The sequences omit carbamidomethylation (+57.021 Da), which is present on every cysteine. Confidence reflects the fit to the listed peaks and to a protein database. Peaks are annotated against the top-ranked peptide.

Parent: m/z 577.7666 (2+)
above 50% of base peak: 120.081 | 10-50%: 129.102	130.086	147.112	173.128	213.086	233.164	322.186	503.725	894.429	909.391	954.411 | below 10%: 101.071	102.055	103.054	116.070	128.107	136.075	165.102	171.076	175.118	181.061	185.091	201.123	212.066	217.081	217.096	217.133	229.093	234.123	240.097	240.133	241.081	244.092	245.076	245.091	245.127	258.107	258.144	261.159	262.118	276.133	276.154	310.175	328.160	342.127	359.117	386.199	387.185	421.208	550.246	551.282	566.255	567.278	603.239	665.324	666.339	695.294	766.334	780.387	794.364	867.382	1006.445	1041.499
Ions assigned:
mz,ion
175.118,y1 +R
322.186,y2 +F
566.255,y4 +ED
695.294,y5 +E
766.334,y6 +A
867.382,y7 +T
954.411,y8 +S
201.123,b2 +SL
173.128,a2
217.081,internal-ED-CO
245.076,internal-ED
102.055,Imm-E
120.081,Imm-F
Top candidate: SLSTAEEDFR, probability 90%
Share of listed intensity explained: 44%
Backbone bonds with an ion: 7 of 9
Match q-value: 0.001
Protein: BMA-SPC-1 (Bma-spc-1, A0A0H5S2L4)
Organism: Brugia malayi
Measured neutral mass: 1153.519 Da
Order not shown by the fragments: S1-L2, E7-D8
Likely also present: FPDENFQEK, 2+, precursor 577.26. Ions: y1 147.112, b2 245.127, y2 276.154, y4 551.282, b5 603.239, y5 665.324, y6 794.364, y7 909.391, y8 1006.445

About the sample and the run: The sample comes from Brugia malayi. Experimental condition: material: microfilariae; time: microfilariae; treatment: PNGase F deglycosylation in 18O water; extract: total tryptic peptides (no enrichment). Digested with trypsin. For these measurements the instrument was Q Exactive and fragmentation was done by HCD.